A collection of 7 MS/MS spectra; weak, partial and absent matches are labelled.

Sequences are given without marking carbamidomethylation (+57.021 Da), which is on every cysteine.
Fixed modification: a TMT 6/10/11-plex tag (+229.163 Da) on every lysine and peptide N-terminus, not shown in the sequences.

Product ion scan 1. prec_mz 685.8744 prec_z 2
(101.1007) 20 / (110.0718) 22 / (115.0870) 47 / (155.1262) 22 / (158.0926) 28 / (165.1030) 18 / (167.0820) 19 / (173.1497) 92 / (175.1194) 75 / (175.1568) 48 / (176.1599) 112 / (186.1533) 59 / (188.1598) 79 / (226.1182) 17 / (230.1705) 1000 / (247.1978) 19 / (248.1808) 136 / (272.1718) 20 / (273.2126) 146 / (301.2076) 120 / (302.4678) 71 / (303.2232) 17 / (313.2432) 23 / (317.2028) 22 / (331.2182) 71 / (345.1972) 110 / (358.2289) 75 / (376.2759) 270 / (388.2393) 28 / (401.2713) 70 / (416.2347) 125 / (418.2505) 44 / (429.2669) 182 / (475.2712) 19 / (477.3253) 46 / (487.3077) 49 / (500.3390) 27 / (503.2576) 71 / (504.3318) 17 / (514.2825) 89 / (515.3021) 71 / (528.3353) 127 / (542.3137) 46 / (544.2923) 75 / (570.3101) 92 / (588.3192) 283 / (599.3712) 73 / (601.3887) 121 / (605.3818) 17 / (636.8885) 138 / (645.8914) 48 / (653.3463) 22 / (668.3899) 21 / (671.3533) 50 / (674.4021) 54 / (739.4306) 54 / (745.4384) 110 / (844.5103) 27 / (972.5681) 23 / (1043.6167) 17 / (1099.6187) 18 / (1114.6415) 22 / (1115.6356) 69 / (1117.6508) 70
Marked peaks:
  376.2759 y1 +K
  477.3253 y2 +T
  605.3818 y3 +Q
  301.2076 b1 +A
  358.2289 b2 +G
  429.2669 b3 +A
  528.3353 b4 +V
  599.3712 b5 +A
  674.4021 y4-H3PO4
  745.4384 y5-H3PO4
  844.5103 y6-H3PO4
  972.5681 y8-H3PO4
  668.3899 b6-H3PO4
  273.2126 a1
  401.2713 a3
  500.3390 a4
  636.8885 prec-H3PO4 2+
  230.1705 cleaved tag
Candidate: AGAVAS(ph)QTK (high, 99%)
Protein match: Treacle protein (TCOF1, Q13428); Protein positions: 323-331

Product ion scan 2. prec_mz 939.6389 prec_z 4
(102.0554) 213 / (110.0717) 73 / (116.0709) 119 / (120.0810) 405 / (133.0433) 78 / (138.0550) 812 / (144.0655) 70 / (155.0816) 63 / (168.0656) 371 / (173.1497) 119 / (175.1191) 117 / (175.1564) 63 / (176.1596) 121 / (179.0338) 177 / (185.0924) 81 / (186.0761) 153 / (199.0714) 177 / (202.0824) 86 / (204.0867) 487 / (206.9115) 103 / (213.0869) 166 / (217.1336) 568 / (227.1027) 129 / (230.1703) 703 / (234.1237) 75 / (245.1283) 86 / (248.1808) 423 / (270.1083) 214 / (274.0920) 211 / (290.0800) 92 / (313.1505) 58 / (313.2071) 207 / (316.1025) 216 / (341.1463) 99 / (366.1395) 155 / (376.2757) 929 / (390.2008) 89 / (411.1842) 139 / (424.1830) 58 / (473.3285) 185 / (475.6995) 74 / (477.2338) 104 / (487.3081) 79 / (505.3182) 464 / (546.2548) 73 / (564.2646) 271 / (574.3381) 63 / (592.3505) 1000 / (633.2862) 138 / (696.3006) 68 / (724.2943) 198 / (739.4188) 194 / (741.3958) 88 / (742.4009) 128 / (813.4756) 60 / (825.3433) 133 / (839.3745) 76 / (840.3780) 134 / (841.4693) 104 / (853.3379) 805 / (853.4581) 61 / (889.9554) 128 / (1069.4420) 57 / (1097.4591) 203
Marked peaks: no assignments
Candidate: not identified

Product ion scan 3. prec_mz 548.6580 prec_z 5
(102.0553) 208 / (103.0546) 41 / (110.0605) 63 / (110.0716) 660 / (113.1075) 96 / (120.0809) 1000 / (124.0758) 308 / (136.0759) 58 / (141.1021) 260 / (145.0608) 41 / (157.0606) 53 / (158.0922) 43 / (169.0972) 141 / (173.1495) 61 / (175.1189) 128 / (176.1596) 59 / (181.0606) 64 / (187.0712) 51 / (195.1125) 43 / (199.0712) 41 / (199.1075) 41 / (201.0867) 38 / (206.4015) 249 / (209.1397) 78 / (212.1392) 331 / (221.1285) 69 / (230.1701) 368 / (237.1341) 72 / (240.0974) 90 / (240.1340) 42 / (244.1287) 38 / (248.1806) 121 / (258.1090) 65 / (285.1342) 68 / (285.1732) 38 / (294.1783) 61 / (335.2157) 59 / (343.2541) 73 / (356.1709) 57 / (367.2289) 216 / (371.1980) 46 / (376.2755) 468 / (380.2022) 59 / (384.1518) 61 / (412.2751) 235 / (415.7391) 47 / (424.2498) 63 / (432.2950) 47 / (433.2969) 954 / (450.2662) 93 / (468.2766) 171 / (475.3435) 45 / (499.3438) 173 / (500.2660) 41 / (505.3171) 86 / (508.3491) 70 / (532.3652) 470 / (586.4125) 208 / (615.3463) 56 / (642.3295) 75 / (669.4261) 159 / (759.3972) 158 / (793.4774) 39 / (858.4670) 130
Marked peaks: no assignments
Candidate: none found

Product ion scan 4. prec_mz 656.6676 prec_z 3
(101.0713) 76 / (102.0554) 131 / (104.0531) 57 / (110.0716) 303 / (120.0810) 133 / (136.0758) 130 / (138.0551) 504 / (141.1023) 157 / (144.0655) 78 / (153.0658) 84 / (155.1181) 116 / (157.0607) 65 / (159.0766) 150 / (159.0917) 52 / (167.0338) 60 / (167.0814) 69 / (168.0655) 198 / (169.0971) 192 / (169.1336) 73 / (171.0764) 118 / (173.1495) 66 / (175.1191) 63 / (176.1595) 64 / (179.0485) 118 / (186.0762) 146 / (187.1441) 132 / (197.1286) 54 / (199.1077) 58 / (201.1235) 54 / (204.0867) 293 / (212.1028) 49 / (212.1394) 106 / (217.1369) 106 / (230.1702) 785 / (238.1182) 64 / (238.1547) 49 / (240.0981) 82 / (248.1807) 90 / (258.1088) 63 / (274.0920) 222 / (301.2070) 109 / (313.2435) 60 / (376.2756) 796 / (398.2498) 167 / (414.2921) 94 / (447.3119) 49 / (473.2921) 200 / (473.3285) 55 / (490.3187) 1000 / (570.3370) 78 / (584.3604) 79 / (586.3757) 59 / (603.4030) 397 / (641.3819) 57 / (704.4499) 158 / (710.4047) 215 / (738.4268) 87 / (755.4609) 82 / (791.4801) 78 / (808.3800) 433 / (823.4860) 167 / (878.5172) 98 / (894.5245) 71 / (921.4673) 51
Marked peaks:
  376.2756 y1 +K
  490.3187 y2 +N
  603.4030 y3 +L
  704.4499 y4 +T
  791.4801 y5 +S
  878.5172 y6 +S
  301.2070 b1 +A
  414.2921 b2 +I
  473.2921 y2-NH3
  586.3757 y3-NH3
  584.3604 b4-H3PO4
  641.3819 b5-H3PO4
  808.3800 b6-H3PO4
  921.4673 b7-H3PO4
  230.1702 cleaved tag
Candidate: AIS(ph)TGS(ph)LASSTLNK (medium, 65%); alternatively AIST(ph)GS(ph)LASSTLNK (very low, 30%)
Protein match: Tyrosine-protein phosphatase non-receptor type 13 (PTPN13, Q12923); Protein positions: 906-919

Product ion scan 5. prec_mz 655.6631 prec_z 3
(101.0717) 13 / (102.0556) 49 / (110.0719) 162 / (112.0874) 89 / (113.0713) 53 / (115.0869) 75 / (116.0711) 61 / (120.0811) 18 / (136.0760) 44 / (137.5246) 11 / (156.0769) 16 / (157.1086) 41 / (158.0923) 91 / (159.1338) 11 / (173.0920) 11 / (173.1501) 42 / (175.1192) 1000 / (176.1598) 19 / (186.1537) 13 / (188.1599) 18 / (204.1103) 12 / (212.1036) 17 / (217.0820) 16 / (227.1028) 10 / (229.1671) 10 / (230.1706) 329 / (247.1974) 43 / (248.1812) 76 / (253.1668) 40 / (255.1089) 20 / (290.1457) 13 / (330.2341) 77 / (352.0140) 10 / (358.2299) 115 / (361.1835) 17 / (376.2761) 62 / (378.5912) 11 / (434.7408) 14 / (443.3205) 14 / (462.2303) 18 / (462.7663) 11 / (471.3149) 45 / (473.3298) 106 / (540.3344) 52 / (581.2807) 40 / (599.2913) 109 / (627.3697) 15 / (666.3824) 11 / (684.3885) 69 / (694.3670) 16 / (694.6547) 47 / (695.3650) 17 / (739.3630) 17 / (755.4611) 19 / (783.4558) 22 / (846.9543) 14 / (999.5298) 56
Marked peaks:
  175.1192 y1 +R
  290.1457 y2 +D
  361.1835 y3 +A
  462.2303 y4 +T
  599.2913 y5 +H
  434.7408 y7 2+ +IR
  358.2299 b1 +Q
  471.3149 b2 +L
  157.1086 y1-H2O
  158.0923 y1-NH3
  581.2807 y5-H2O
  540.3344 b3-H3PO4
  627.3697 b4-H3PO4
  684.3885 b5-H3PO4
  783.4558 b6-H3PO4
  999.5298 b8-H3PO4
  846.9543 b14-H3PO4 2+
  330.2341 a1
  443.3205 a2
  173.0920 int(TA)
  217.0820 int(SE)
  101.0717 imm. Q
  102.0556 imm. E
  110.0719 imm. H
  112.0874 imm. R-NH3
  230.1706 cleaved tag
Candidate: QLS(ph)SGVSEIRHTADR (medium, 75%); alternatively QLSS(ph)GVSEIRHTADR (very low, 20%)
Protein match: Heat shock protein beta-1 (HSPB1, P04792); Protein positions: 80-94

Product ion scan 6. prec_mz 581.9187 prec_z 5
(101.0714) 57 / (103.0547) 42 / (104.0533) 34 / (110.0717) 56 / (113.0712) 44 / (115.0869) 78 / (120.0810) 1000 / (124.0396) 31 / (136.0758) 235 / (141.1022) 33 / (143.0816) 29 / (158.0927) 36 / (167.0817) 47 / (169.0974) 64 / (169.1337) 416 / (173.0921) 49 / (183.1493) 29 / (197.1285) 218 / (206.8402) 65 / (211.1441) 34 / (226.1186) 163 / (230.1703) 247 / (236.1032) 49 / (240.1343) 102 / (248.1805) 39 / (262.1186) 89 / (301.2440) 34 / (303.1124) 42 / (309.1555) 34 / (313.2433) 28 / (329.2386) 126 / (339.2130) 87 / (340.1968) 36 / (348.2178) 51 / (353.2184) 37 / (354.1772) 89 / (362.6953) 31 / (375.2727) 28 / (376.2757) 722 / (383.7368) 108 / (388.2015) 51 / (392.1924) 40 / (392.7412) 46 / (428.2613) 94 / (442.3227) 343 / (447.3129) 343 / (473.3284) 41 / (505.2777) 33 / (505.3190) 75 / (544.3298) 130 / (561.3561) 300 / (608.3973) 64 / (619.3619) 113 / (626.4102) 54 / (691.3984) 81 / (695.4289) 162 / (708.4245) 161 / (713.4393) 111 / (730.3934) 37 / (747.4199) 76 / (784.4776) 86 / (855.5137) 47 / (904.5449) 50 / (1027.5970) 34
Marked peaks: no assignments
Candidate: not identified

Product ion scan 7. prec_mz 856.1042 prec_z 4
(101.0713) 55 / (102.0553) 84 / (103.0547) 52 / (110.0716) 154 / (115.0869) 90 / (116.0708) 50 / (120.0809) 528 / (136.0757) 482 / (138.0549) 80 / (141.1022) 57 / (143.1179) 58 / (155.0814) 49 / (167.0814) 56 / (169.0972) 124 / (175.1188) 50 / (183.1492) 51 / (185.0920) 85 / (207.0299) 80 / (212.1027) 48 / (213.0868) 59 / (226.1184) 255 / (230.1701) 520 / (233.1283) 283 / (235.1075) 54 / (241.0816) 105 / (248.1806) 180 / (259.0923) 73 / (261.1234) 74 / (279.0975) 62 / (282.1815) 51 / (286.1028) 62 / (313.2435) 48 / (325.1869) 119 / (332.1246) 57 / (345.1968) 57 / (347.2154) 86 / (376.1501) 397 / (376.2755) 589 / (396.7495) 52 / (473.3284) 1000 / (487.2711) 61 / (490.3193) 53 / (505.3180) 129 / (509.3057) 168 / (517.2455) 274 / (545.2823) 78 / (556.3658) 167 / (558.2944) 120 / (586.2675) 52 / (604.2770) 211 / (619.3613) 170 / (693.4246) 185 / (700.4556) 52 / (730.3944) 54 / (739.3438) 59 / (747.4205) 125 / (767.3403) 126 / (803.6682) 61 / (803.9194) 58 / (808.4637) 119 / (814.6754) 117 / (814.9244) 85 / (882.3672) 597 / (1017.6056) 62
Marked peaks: no assignments
Candidate: unknown

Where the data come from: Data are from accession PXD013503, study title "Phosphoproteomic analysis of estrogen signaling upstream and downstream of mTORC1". Sample from Homo sapiens. The data come from Q Exactive.